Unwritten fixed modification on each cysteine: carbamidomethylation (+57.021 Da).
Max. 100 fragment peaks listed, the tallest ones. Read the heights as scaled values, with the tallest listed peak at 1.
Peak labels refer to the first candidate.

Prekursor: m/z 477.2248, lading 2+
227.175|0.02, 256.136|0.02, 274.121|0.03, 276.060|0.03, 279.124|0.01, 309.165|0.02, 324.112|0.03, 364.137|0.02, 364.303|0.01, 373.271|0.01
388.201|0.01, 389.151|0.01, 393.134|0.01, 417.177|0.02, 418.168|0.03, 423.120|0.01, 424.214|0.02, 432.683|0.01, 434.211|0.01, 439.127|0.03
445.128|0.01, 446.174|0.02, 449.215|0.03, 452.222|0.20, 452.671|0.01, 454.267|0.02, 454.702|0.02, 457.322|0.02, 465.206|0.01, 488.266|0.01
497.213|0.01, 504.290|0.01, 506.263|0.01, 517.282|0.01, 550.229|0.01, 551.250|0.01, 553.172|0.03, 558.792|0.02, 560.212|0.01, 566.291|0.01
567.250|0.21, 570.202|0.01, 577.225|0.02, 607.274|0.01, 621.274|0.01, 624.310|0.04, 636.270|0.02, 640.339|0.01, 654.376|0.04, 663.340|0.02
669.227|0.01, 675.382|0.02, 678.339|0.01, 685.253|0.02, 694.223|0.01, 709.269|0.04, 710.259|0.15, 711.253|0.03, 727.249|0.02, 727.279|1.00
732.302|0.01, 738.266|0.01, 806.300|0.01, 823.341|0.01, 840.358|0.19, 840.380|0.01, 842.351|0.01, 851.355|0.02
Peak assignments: 452.222 y3 +YNR; 567.250 y4 +D; 727.279 y5 +C; 364.137 y5 2+; 840.358 y6 +L; 227.175 b2 +LL; 434.211 y3-H2O; 550.229 y4-NH3; 709.269 y5-H2O; 710.259 y5-NH3; 823.341 y6-NH3; 274.121 int. LC; 439.127 int. CDY; 553.172 int. CDYN
Best candidate: LLCDYNR, 98%
Error: -9.0 ppm; Matched intensity: 69%; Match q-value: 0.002; Cleavage: one end was not made by the enzyme; Stretches of unproven order: Y5-R7

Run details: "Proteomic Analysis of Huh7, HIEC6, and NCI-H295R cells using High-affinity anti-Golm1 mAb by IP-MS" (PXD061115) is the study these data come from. The sample was obtained from Homo sapiens. Sample details: strain: NCI-H295R; treatment: control IgG pull-down; extract: immunoprecipitation. Protein cleavage by trypsin. Acquired on Bruker Daltonics timsTOF series.